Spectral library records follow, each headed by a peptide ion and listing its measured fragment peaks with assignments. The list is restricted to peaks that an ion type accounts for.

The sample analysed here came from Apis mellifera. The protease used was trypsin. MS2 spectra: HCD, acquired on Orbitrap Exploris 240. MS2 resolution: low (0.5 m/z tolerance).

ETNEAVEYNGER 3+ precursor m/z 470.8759
136.30 → 999 <imm(Y)>
158.21 → 118 <y(1)-NH3>
175.32 → 366 <y(1)>
213.21 → 90 <b(2)-H2O>
327.27 → 206 <b(3)-H2O>
344.28 → 85 <y(3)-NH3>
345.23 → 116 <b(3)>
361.29 → 389 <y(3)>
362.28 → 85 <y(3) iso1>
456.26 → 226 <b(4)-H2O>
458.31 → 276 <y(4)-NH3>
474.24 → 128 <b(4)>
475.31 → 570 <y(4)>
476.31 → 133 <y(4) iso1>
527.33 → 119 <b(5)-H2O>
545.33 → 96 <b(5)>
621.37 → 92 <y(5)-NH3>
638.39 → 528 <y(5)>
639.35 → 186 <y(5) iso1>
749.40 → 146 <y(6)-H2O>
767.46 → 316 <y(6)>
768.40 → 129 <y(6) iso1>
Estimated probability: 99%

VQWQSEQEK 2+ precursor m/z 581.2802
129.18 → 236 <y(1)-H2O>
147.18 → 210 <y(1)>
159.16 → 471 <imm(W)>
200.16 → 126 <a(2)>
211.16 → 579 <b(2)-NH3>
228.20 → 907 <b(2)>
258.16 → 328 <y(2)-H2O or y(4)-H2O(2+)>
276.24 → 150 <y(2)>
386.23 → 226 <a(3) or y(3)-H2O>
387.24 → 318 <y(3)-NH3>
404.32 → 216 <y(3)>
522.82 → 133 <y(8)-H2O(2+)>
533.33 → 165 <y(4)>
602.30 → 106 <y(5)-H2O>
620.38 → 789 <y(5)>
621.38 → 205 <y(5) iso1>
731.42 → 413 <y(6)-NH3>
732.39 → 130 <y(6)-NH3 iso1>
748.41 → 335 <y(6)>
749.30 → 123 <y(6) iso1>
934.49 → 999 <y(7)>
935.47 → 437 <y(7) iso1>
1045.57 → 180 <y(8)-NH3>
Estimated probability: 99%

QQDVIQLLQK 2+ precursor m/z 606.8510
129.19 → 799 <y(1)-H2O>
147.21 → 452 <y(1)>
239.22 → 299 <b(2)-H2O>
240.16 → 681 <b(2)-NH3>
257.19 → 321 <b(2)>
258.23 → 481 <y(2)-NH3>
275.25 → 267 <y(2)>
354.23 → 232 <b(3)-H2O>
355.20 → 999 <b(3)-NH3>
388.28 → 287 <y(3)>
453.29 → 184 <b(4)-H2O>
454.28 → 322 <b(4)-NH3>
501.41 → 245 <y(4)>
567.39 → 191 <b(5)-NH3>
694.42 → 213 <b(6)-H2O>
695.42 → 217 <b(6)-NH3>
742.56 → 191 <y(6)>
808.52 → 227 <b(7)-NH3>
Estimated probability: 99%

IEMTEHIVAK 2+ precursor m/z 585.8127
110.22 → 194 <imm(H)>
129.24 → 325 <y(1)-H2O>
147.16 → 377 <y(1)>
201.22 → 137 <y(2)-NH3>
215.22 → 999 <a(2)>
218.22 → 257 <y(2)>
243.19 → 719 <b(2)>
317.26 → 168 <y(3)>
567.40 → 250 <y(5)>
741.39 → 223 <b(6)>
797.56 → 244 <y(7)>
928.65 → 336 <y(8)>
929.60 → 182 <y(8) iso1>
1057.62 → 185 <y(9)>
Estimated probability: 99%

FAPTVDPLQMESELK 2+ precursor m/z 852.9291
147.14 → 252 <y(1)>
191.20 → 257 <a(2)>
201.21 → 199 <b(2)-H2O>
219.21 → 171 <b(2)>
260.23 → 215 <y(2)>
298.16 → 155 <b(3)-H2O>
316.16 → 150 <b(3)>
476.40 → 164 <y(4)>
605.30 → 252 <y(5)>
736.38 → 233 <y(6)>
864.43 → 142 <y(7)>
1074.67 → 999 <y(9)>
1075.64 → 429 <y(9) iso1>
1189.69 → 375 <y(10)>
1190.66 → 124 <y(10) iso1>
1288.72 → 176 <y(11)>
1389.83 → 138 <y(12)>
Estimated probability: 99%

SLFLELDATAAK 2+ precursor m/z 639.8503
120.19 → 999 <imm(F)>
129.20 → 137 <y(1)-H2O>
147.17 → 135 <y(1)>
173.22 → 739 <a(2)>
201.18 → 443 <b(2)>
218.23 → 85 <y(2)>
289.24 → 118 <y(3)>
348.25 → 186 <b(3)>
390.25 → 156 <y(4)>
461.30 → 160 <y(5) or b(4)>
576.36 → 128 <y(6)>
689.45 → 176 <y(7)>
690.40 → 87 <y(7) iso1>
818.50 → 286 <y(8) or b(7)>
931.57 → 147 <y(9)>
932.59 → 83 <y(9) iso1>
1078.62 → 93 <y(10)>
Estimated probability: 99%